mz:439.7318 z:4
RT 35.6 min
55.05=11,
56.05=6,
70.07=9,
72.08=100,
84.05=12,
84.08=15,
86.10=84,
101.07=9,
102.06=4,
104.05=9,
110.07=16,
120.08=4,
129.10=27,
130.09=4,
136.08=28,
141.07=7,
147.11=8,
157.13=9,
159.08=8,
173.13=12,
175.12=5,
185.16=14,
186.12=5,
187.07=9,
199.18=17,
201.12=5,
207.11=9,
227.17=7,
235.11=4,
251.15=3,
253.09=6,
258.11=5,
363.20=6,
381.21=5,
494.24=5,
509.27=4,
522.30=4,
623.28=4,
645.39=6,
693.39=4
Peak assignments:
| m/z | ion |
|---|---|
| 175.12 | y1 |
| 363.20 | y3 |
| 494.24 | y4 |
| 623.28 | y5 |
| 185.16 | a2 |
| 186.12 | int. GK |
| 199.18 | int. LL-CO |
| 227.17 | int. LL |
| 251.15 | int. IH |
| 253.09 | int. HD |
| 258.11 | int. QE |
| 72.08 | imm. V |
| 84.05 | imm. E-H2O |
| 84.08 | imm. K-NH3 |
| 86.10 | imm. L/I |
| 101.07 | imm. Q |
| 102.06 | imm. E |
| 104.05 | imm. M |
| 110.07 | imm. H |
First choice: VLLIHDGKQEEMSTR, probability 0.90
PTMs: none; Formula: C74H126N22O25S; Precursor mass error: -0.2 ppm; Matched intensity: 64%; From protein: Translation initiation factor IF-3 (infC, A0ABM9MRF9); Position in protein: 79-93; Order not shown by the fragments: V1-E10, S13-T14

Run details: The sample comes from Fructobacillus tropaeoli. Sample details: strain: CRL 2034; material: cell-free extract; medium: MRSf; time: 24 h growth; extract: size-exclusion chromatography selenium peak fraction, trypsin digest. The enzyme used for digestion was trypsin. The peptide ions were fragmented by HCD; the mass spectrometer was Q Exactive HF.